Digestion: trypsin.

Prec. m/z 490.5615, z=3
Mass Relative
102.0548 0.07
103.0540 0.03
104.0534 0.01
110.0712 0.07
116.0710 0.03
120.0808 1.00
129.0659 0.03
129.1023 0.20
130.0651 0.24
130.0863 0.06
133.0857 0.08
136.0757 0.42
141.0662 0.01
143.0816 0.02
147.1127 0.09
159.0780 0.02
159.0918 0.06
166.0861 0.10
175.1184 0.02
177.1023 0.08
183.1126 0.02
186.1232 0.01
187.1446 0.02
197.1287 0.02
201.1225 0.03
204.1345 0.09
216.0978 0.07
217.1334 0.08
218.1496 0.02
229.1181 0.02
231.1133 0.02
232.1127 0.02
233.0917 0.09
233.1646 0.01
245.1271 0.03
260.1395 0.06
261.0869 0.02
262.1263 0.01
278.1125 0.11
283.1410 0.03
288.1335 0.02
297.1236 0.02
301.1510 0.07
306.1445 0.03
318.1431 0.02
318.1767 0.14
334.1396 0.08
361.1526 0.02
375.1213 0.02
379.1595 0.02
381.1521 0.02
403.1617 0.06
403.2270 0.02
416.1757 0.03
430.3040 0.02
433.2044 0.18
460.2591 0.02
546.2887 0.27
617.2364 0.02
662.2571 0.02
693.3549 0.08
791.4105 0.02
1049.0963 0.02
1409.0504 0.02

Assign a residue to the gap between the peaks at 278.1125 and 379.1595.
The residue mass of threonine (T) is 101.0477, which matches the gap of 101.0470.

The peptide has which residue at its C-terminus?
Lysine, written K.

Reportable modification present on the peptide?
No modification to report.

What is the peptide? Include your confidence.
1. YNTWDPFLDNGK - firm

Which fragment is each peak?
Imm-F: 120.0808
y1-H2O: 129.1023
y1-NH3: 130.0863
Imm-Y: 136.0757
y1: 147.1127
Imm-W: 159.0918
y2-H2O: 186.1232
int(LD-CO): 201.1225
y2: 204.1345
int(NT): 216.0978
int(PF-CO): 217.1334
int(LD): 229.1181
int(PF): 245.1271
int(TW-CO): 260.1395
b2-NH3: 261.0869
b2: 278.1125
int(TW): 288.1335
y3-NH3: 301.1510
y3: 318.1767
b3-H2O: 361.1526
b3: 379.1595
int(TWD): 403.1617
y4-NH3: 416.1757
y4: 433.2044
y5: 546.2887
b5-H2O: 662.2571
y6: 693.3549

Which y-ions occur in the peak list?
y1, y2, y3, y4, y5 and y6.

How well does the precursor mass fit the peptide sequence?
Error in ppm: +0.3 (calculated m/z 490.5614).

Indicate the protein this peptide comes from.
Outer membrane beta-barrel protein HofC (BB432_07690, A0AAX0RIE3, Helicobacter pylori), residues 325 to 336 (shared; other genes: 18).

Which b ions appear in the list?
b2 and b3.